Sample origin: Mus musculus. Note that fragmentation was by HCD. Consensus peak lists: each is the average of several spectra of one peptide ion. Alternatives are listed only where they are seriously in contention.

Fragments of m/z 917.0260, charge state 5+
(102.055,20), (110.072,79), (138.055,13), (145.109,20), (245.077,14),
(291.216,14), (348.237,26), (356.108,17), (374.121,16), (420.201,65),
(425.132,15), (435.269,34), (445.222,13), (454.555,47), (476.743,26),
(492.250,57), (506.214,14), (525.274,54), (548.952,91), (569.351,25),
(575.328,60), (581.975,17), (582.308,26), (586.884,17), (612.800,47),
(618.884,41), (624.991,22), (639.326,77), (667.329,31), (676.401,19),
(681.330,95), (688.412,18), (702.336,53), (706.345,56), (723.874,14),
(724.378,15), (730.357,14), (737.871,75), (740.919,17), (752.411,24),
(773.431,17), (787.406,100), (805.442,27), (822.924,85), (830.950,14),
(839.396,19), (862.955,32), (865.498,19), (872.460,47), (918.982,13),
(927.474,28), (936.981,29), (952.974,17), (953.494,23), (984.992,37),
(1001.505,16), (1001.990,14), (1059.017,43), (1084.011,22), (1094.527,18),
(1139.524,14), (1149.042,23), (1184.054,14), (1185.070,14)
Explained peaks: {"imm(E)": 102.055, "imm(H)": 110.072, "intact tag": 145.109, "internal ED": 245.077, "y1": 291.216, "y2": 348.237, "internal EED-H2O": 356.108, "internal EED": 374.121, "b7++": 420.201, "y3": 435.269, "b12+++": 454.555, "b8++": 476.743, "b13+++": 492.250, "b4": 506.214, "b14+++": 525.274, "b15+++": 548.952, "y8++": 569.351, "y5-CH4SO": 575.328, "b16+++": 581.975, "y4": 582.308, "y9-CH4SO++": 586.884, "b11++": 612.800, "y9++": 618.884, "b17+++": 624.991, "y5": 639.326, "y10++": 676.401, "b12++": 681.330, "y6-CH4SO": 688.412, "b6": 702.336, "b19+++": 706.345, "b13++": 737.871, "y11++": 740.919, "y6": 752.411, "y12-CH4SO++": 773.431, "b14++": 787.406, "y12++": 805.442, "b15++": 822.924, "y13-CH4SO++": 830.950, "b7": 839.396, "y13++": 862.955, "y7": 865.498, "b16++": 872.460, "y14++": 927.474, "b17++": 936.981, "y15++": 984.992, "b18++": 1001.505, "b18++ isotope": 1001.990, "b19++": 1059.017, "b20++": 1094.527, "y19-H3PO4++": 1184.054}
Suggested sequence: (itraq4)-C(cam)GSGPVHISGQHLVAVEEDAES(ph)EDEDEEDVK(itraq4)LLGM(ox)SGK(itraq4)
Probability: 99%
Chemical formula: C179[13C]9H303N49[15N]3O74PS2 | Monoisotopic mass: 4580.0937 Da | Share of listed intensity explained: 88% | Protein: Nucleophosmin (Npm1, Q61937) | Position in protein: 104-141